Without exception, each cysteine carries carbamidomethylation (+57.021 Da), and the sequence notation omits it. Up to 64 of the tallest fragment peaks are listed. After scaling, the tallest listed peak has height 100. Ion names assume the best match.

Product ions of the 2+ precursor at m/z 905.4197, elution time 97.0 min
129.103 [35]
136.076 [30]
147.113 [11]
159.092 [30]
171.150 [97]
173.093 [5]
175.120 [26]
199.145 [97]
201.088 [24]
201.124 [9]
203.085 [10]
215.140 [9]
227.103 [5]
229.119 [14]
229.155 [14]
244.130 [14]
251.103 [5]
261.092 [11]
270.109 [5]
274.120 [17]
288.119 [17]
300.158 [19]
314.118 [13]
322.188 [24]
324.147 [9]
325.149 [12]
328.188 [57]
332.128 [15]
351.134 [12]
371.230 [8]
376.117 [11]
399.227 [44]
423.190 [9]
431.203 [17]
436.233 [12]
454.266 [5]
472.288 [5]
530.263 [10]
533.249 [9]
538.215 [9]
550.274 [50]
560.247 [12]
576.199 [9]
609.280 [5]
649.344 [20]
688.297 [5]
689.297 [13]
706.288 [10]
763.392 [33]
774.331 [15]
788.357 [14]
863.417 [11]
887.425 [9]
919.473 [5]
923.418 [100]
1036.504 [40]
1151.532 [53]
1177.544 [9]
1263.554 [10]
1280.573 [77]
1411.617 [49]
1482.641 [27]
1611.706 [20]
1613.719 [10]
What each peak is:
923.418	y7
199.145	b2
171.150	a2
1280.573	y10
328.188	b3
1151.532	y9
550.274	y4
1411.617	y11
399.227	b4
1036.504	y8
763.392	y6
1482.641	y12
175.120	y1
201.088	internal EA
322.188	y2
649.344	y5
1611.706	y13
300.158	internal VEA
274.120	internal IC
774.331	b7
332.128	internal EAM
229.119	internal VE
314.118	internal EAM-H2O
436.233	y3
376.117	internal MED
261.092	internal ME
530.263	b5
1263.554	y10-NH3
203.085	internal AM
533.249	y4-NH3
887.425	b8
201.124	internal VE-CO
371.230	a4
173.093	internal EA-CO
Sequence: VVEAMEDICNVNNFR, probability 99%
Elemental formula: C75H120N22O26S2
Calculated mass: 1808.8186 Da
Mass error: +3.5 ppm
Bond coverage: 13 of 14
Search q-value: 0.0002
From protein: Saposin B-type domain-containing protein (NEMVEDRAFT_v1g238751, A7RJI4)
Species: Nematostella vectensis
Order taken from the database: none

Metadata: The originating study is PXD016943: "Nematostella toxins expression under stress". Sampled organism(s): Nematostella vectensis. Sample details: material: whole polyps (3 females pooled); strain: North Carolina population; treatment: control (20 °C, normal conditions). Digestion of the proteins employed trypsin. Instrument: Q Exactive, HCD.